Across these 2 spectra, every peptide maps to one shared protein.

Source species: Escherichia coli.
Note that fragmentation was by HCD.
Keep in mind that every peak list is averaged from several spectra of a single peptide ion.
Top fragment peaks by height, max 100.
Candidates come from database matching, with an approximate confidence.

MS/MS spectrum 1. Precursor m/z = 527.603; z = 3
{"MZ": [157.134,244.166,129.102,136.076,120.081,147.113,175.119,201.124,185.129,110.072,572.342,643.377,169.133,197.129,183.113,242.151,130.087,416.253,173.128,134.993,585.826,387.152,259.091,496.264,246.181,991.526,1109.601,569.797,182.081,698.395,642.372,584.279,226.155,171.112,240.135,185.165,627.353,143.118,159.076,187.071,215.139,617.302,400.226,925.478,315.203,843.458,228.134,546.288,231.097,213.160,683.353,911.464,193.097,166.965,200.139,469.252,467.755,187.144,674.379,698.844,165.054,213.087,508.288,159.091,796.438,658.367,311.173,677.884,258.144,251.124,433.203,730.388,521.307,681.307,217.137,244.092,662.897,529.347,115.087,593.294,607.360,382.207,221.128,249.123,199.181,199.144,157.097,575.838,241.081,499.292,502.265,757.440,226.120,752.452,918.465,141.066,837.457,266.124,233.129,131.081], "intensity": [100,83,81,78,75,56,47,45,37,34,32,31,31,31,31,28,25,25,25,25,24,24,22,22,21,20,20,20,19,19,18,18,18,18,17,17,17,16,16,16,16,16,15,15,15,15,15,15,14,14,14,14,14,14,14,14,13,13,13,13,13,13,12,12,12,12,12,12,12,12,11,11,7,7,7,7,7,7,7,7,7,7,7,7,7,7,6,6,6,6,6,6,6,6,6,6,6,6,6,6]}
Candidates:
* AIEEFGPYKINGDK 0.99
Peak annotations: a2 at 157.134 | y1-H2O at 129.102 | immonium Y at 136.076 | immonium F at 120.081 | y1 at 147.113 | b2 at 185.129 | y1-NH3 at 130.087 | y9^2+ at 496.264 | y9 at 991.526 | y10^2+ at 569.797 | y5 at 546.288 | y8^2+ at 467.755 | y6 at 674.379 | y12^2+ at 698.844 | y4 at 433.203 | y7 at 837.457

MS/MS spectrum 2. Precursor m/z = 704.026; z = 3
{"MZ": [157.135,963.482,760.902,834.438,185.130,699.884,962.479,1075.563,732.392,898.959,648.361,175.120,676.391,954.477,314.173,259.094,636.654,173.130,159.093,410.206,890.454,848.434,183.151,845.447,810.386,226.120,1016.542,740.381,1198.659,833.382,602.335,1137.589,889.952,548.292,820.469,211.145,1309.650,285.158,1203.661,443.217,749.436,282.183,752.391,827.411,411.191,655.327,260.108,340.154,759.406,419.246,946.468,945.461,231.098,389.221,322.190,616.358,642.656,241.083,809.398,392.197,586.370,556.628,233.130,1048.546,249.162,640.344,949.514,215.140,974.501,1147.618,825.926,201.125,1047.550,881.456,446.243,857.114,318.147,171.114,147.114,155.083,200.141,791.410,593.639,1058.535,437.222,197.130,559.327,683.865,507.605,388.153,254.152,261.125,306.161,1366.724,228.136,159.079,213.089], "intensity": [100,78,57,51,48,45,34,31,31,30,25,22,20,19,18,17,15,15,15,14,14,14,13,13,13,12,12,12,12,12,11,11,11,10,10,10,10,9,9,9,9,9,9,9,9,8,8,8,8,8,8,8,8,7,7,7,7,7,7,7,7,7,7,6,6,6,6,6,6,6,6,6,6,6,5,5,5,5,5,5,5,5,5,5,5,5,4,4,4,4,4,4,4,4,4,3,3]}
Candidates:
* AIEEFGPYKINGDKEIMR 0.99
Peak annotations: a2 at 157.135 | y16^2+ at 963.482 | y13^2+ at 760.902 | y14^2+ at 834.438 | b2 at 185.130 | y8 at 962.479 | y9 at 1075.563 | y12^2+ at 732.392 | y15^2+ at 898.959 | y1 at 175.120 | y5 at 676.391 | y16-H2O^2+ at 954.477 | b3 at 314.173 | int EE at 259.094 | y15-NH3^2+ at 890.454 | y7 at 848.434 | y10^2+ at 602.335 | y15-H2O^2+ at 889.952 | y4 at 548.292 | int ING at 285.158 | y10 at 1203.661 | b4 at 443.217 | y13-NH3^2+ at 752.391 | y3 at 419.246 | y8-NH3 M+1 at 946.468 | y8-NH3 at 945.461 | int EE-CO at 231.098 | int PYK at 389.221 | int PYKIN at 616.358 | y16^3+ at 642.656 | int EE-H2O at 241.083 | int PY-CO at 233.130 | y14-NH3^2+ at 825.926 | int GPYK at 446.243 | int GPY at 318.147 | int GP at 155.083 | int IN-CO at 200.141 | y6 at 791.410 | y9-NH3 at 1058.535 | y11^2+ at 683.865 | int PY at 261.125 | y2 at 306.161 | y11 at 1366.724 | int IN at 228.136

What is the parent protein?
Pyrimidine/purine nucleotide 5'-monophosphate nucleosidase (ppnN, P0ADR8).

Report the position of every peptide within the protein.
AIEEFGPYKINGDK (407-420), AIEEFGPYKINGDKEIMR (407-424).

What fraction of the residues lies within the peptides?
The covered part amounts to 18 of 454 residues (4%).